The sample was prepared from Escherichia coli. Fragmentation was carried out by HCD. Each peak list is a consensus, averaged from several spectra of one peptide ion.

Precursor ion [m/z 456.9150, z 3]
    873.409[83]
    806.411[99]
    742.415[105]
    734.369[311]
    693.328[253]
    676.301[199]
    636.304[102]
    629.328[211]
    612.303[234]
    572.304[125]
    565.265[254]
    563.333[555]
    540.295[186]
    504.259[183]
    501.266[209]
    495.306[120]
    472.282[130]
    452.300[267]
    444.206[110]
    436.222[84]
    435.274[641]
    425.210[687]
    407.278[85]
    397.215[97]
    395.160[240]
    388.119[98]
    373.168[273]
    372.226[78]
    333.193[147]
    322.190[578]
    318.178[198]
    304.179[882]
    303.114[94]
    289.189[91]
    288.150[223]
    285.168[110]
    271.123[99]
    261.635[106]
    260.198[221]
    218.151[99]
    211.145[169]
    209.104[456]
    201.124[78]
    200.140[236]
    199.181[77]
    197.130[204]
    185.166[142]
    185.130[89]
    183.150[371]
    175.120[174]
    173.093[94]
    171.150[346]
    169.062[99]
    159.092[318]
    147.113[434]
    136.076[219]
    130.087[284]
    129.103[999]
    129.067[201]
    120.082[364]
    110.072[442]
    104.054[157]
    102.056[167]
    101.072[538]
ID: HALLQIQEM(ox)AAK - very strong, 99%
Mods: oxidation on M9
Formula: C59H101N17O18S
Calculated mass: 1367.7231 Da
Bonds covered: 10 of 11
Residues the ladder does not order: H1-A2
Peaks accounted for: 129.103 y1-H2O | 304.179 b3-H2O | 435.274 b4 | 322.190 b3 | 563.333 b5 | 101.072 immonium Q | 209.104 b2 | 110.072 immonium H | 147.113 y1 | 130.087 y1-NH3 | 565.265 y5 | 693.328 y6 | 200.140 y2-H2O | 629.328 y6-CH4SO | 501.266 y5-CH4SO | 676.301 y6-NH3 | 102.056 immonium E | 104.054 immonium M | 742.415 y7-CH4SO | 218.151 y2 | 806.411 y7 | 289.189 y3 | 407.278 a4 | 436.222 y4 | 201.124 y2-NH3 | 372.226 y4-CH4SO